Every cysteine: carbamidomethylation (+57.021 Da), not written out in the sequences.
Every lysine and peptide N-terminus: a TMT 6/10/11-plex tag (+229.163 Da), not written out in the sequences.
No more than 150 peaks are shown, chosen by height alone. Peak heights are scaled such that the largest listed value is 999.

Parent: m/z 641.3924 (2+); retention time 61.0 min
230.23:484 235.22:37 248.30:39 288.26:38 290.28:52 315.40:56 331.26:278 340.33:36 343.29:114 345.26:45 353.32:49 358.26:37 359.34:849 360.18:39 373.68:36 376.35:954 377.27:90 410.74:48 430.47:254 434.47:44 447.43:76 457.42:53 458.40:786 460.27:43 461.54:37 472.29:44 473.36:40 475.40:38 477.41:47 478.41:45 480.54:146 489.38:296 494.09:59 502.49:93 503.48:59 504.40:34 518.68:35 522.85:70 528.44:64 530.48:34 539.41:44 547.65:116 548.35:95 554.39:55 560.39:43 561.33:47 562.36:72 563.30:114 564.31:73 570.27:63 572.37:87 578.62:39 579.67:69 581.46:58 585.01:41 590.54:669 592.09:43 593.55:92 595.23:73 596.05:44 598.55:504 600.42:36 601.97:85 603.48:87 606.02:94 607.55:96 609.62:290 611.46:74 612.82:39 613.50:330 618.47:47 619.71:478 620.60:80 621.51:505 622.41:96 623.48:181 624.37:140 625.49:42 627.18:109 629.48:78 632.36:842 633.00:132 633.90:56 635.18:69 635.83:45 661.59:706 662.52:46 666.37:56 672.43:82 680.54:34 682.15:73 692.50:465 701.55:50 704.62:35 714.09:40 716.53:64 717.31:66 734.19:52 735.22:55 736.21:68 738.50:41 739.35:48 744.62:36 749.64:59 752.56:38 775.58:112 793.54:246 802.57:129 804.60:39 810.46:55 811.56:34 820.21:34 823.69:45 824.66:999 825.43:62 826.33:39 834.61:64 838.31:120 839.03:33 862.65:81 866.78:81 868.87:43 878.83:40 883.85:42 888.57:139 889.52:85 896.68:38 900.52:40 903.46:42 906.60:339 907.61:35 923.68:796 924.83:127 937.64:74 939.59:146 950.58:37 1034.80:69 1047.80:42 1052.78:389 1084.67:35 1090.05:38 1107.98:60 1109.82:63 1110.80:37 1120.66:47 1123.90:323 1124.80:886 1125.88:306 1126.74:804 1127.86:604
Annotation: y1 = 376.35, y2 = 489.38, y3 = 590.54, y4 = 661.59, y5 = 824.66, y6 = 923.68, b1 = 359.34, b2 = 458.40, b3 = 621.51, b4 = 692.50, b5 = 793.54, b6 = 906.60, b3-H2O = 603.48, b5-H2O = 775.58, b6-H2O = 888.57, a2 = 430.47, a3 = 593.55, a1 or y4(2+) = 331.26, precursor-H2O(2+) = 632.36, b1 isotope = 360.18, y1 isotope = 377.27, b3 isotope = 622.41, y4 isotope = 662.52, b6-H2O isotope = 889.52, b6 isotope = 907.61, y6 isotope = 924.83
ID: EVYATLK [firm]
Modifications: only the fixed ones; Elemental formula: C54[13C]8H102N10[15N]2O16; Mass error: -3.4 ppm; Organism: Mus musculus; Measured neutral mass: 1280.770 Da; Residues whose order the peaks leave open: none

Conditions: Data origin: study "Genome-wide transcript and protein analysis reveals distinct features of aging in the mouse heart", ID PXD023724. The sample is from Mus musculus. Experimental condition: strain: Diversity Outbred; material: heart; mixed in run: 10 mice of ages 6, 12 and 18 months, both sexes. enzyme=trypsin. MS2 spectra: CID, acquired on Orbitrap Fusion. Fragment m/z values are accurate only to about 0.5.